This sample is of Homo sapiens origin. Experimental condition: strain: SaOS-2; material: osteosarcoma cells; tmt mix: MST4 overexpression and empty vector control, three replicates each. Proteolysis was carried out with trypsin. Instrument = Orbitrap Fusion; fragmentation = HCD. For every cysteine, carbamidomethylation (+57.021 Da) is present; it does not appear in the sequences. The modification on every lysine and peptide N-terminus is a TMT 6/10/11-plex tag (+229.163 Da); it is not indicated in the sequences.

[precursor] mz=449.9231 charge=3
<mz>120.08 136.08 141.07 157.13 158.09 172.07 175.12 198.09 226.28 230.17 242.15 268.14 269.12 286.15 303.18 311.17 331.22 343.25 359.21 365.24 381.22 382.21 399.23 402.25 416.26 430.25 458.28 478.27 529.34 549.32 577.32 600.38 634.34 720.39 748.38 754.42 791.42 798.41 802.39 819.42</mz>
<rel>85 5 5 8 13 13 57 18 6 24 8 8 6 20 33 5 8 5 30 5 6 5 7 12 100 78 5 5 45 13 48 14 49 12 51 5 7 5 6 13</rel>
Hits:
* EAFGNALLQR (0.99)
Theoretical neutral mass: 1346.7509 Da | Share of listed intensity explained: 89% | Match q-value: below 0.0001 | Observed mass: 1346.747 Da | Order not fixed by the main ion series: none
Fragment annotation:
ion	m/z
y3+	416.26
immonium F	120.08
b2+	430.25
y1+	175.12
b5+	748.38
b4+	634.34
b3+	577.32
y4+	529.34
y2+	303.18
b1+	359.21
whole tag	230.17
y2-NH3+	286.15
y5+	600.38
b6+	819.42
y1-NH3+	158.09
a3+	549.32
internal GN	172.07
a5+	720.39
a2+	402.25
internal LQ	242.15
a1+	331.22
y3-NH3+	399.23
a6+	791.42
b6-NH3+	802.39
y7-NH3+	754.42